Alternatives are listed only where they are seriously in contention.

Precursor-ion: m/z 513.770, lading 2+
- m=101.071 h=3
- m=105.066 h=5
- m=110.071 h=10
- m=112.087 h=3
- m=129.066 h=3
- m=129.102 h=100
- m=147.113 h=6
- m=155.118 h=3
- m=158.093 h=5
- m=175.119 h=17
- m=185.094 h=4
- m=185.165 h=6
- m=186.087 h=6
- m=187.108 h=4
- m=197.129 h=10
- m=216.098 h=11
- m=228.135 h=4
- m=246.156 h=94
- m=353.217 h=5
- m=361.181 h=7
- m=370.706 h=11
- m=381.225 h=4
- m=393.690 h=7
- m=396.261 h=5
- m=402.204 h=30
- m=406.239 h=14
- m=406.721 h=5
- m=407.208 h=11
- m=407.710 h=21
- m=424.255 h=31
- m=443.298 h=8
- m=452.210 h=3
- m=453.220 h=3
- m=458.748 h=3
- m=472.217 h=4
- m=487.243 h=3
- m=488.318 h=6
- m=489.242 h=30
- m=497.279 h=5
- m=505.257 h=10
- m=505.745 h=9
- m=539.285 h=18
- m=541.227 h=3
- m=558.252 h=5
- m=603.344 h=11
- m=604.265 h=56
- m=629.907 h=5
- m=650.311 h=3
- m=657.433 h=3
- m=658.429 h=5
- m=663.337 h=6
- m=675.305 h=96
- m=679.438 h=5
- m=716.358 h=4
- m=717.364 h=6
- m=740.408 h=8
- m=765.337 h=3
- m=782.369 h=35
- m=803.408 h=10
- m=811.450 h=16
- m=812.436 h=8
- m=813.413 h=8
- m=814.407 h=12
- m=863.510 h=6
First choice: SQAHDSILR
Posterior probability: 90%
Close rivals: -
PTMs: none; Chemical formula: C42H71N15O15; Matched intensity: 13%; Bond coverage: 5 of 8; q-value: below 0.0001; Precursor neutral mass: 1025.525 Da; Order not fixed by the main ion series: S1-Q2, S6-L8
Labelled peaks:
175.119: y1
811.450: y7
216.098: b2
603.344: y5
370.706: y6++
505.257: p-NH3++
110.071: H immonium
740.408: y6
488.318: y4
158.093: y1-NH3
101.071: Q immonium
112.087: R-NH3 immonium

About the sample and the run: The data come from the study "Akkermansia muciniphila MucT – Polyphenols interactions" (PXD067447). Organism of origin: Akkermansia muciniphila ATCC BAA-835. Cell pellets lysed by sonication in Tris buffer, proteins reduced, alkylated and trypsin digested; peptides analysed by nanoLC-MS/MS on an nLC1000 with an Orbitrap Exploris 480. Recorded for this sample: strain: MucT (ATCC BAA-835); material: cells; medium: basal medium; treatment: vehicle control; time: 21 h. Proteolytic enzyme: trypsin. Acquisition details: instrument Orbitrap Exploris 480, fragmentation HCD.